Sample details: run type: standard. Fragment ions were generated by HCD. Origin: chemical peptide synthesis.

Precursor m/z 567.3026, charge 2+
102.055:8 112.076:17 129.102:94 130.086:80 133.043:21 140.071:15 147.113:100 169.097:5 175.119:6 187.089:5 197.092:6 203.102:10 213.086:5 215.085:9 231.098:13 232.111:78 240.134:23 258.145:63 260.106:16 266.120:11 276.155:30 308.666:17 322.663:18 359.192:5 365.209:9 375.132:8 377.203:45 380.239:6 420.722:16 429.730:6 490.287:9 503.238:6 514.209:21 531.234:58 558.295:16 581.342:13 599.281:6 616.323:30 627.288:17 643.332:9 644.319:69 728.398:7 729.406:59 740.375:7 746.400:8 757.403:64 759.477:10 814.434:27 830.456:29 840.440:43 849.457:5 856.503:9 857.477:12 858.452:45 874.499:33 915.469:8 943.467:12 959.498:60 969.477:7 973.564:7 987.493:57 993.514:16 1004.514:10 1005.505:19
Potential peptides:
- C[Carbamidomethyl]VDRIITEK (confidence 0.99)
Modified residues: carbamidomethylation on C1 | Elemental formula: C47H84N14O16S | Mass error: -0.3 ppm | Bond coverage: 8 of 8
Interpreted peaks:
102.055	E immonium
129.102	y1-H2O
130.086	y1-NH3
133.043	a1
147.113	y1
203.102	internal TE-CO
213.086	internal TE-H2O
231.098	internal TE
232.111	a2
258.145	y2-H2O
260.106	b2
266.120	b4^2
276.155	y2
322.663	b5^2
359.192	y3-H2O
375.132	b3
377.203	y3
380.239	y6^2
420.722	b7-H2O^2
429.730	b7^2
490.287	y4
503.238	a4
514.209	b4-NH3
531.234	b4
558.295	parent-H2O^2
616.323	a5
627.288	b5-NH3
644.319	b5
729.406	a6
740.375	b6-NH3
757.403	b6
759.477	y6
830.456	a7
840.440	b7-H2O
857.477	y7-NH3
858.452	b7
874.499	y7
959.498	a8
969.477	b8-H2O
973.564	y8
987.493	b8